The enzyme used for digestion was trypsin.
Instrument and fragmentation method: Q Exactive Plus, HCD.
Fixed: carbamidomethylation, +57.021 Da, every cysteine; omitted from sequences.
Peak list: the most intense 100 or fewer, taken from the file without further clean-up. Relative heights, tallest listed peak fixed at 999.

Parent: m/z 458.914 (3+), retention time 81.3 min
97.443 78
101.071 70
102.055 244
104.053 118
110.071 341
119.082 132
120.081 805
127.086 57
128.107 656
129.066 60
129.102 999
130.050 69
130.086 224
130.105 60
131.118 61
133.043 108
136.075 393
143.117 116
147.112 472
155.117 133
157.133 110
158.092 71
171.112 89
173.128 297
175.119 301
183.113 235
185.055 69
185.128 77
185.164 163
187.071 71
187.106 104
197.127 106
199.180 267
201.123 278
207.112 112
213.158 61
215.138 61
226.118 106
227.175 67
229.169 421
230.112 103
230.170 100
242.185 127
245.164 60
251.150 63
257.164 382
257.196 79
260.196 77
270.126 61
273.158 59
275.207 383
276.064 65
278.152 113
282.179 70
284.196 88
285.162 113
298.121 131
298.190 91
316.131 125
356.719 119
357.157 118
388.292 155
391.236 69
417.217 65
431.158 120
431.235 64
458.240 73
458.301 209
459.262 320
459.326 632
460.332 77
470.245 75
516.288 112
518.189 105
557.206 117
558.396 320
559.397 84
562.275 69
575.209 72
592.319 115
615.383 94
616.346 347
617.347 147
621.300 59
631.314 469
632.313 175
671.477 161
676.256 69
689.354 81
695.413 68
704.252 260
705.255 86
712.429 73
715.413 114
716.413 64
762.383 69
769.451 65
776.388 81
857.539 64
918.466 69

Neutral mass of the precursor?
Result 1373.720 Da; calc: (m/z − 1.00728) × 3.

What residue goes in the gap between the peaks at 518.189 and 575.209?
For a gap of 57.020, the match is glycine (G), with residue mass 57.021.

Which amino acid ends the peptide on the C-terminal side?
Lysine (K).

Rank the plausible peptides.
[Acetyl]-LCDSGELVAIKK
Confidence: fairly confident, 90%

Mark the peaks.
E immonium at 102.055 | a1 at 128.107 | y1-H2O at 129.102 | y1-NH3 at 130.086 | y1-H2O M+1 at 130.105 | C(cam) immonium at 133.043 | y1 at 147.112 | y2-H2O at 257.196 | y2 at 275.207 | internal LVA at 284.196 | b2-H2O at 298.121 | b2 at 316.131 | y3 at 388.292 | b3 at 431.158 | b4 at 518.189 | y5 at 558.396 | y5 M+1 at 559.397 | b5 at 575.209 | y6 at 671.477 | a6 at 676.256 | b6 at 704.252 | b6 M+1 at 705.255 | y8 at 857.539

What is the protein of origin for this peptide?
Glycogen synthase kinase-3 beta (Gsk3b, Q9WV60), residues 75 to 86.